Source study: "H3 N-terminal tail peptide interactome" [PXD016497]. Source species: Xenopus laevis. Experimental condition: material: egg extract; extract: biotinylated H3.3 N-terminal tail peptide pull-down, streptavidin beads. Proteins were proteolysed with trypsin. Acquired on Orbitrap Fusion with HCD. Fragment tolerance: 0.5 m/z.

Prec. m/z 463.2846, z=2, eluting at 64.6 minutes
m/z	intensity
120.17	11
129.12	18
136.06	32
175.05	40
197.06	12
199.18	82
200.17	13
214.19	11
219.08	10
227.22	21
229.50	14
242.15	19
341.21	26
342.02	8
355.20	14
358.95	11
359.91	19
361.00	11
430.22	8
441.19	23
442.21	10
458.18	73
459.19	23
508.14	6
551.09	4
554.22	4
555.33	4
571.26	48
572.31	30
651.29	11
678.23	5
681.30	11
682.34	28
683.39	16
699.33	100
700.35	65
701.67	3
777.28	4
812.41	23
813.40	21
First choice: LLQLPWR
Conf.: 99%
Cleavages seen: 5 of 6
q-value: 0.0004
From protein: Non-homologous end-joining factor 1 (nhej1.S, A0A1L8ENT6)
Taxon: Xenopus laevis
Precursor neutral mass: 924.555 Da
Stretches of unproven order: P5-W6
Fragment matches:
y1 175.05
y3 458.18
y4 571.26
y5 699.33
y6 812.41
b2 227.22
b3 355.20
y3-NH3 441.19
y4-NH3 554.22
y5-H2O 681.30
y5-NH3 682.34
a2 199.18
y3 iso1 459.19
y5-NH3 iso1 683.39